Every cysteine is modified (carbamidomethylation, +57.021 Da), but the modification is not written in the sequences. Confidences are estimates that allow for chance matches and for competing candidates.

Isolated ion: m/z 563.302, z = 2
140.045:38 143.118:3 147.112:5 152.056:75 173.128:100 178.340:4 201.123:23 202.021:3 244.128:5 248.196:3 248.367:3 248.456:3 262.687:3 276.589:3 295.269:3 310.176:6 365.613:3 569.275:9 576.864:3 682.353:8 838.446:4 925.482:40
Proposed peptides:
#1 SLSGVLCVYK: near certain
Theoretical neutral mass: 1124.5900 Da
Matched intensity: 58%
Bond coverage: 6 of 9
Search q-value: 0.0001
Protein: TruB_N domain-containing protein (CELE_Y43B11AR.3, Q9N3X3)
Protein positions: 9-18
Observed mass: 1124.589 Da
Stretches of unproven order: S1-L2, G4-V5, C7-V8
Annotation: y1 = 147.112; y2 = 310.176; y4 = 569.275; y5 = 682.353; y7 = 838.446; y8 = 925.482; b2 = 201.123; a2 = 173.128; internal SGV = 244.128

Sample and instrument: Sample species: Caenorhabditis elegans. Recorded for this sample: material: whole worm lysate, RNA bait pulldown; time: gravid adult; medium: NGM plates with E. coli HB101. Cleaved with trypsin. MS used: Q Exactive. Fragments with a clear isotope pattern were recalculated as singly charged ions.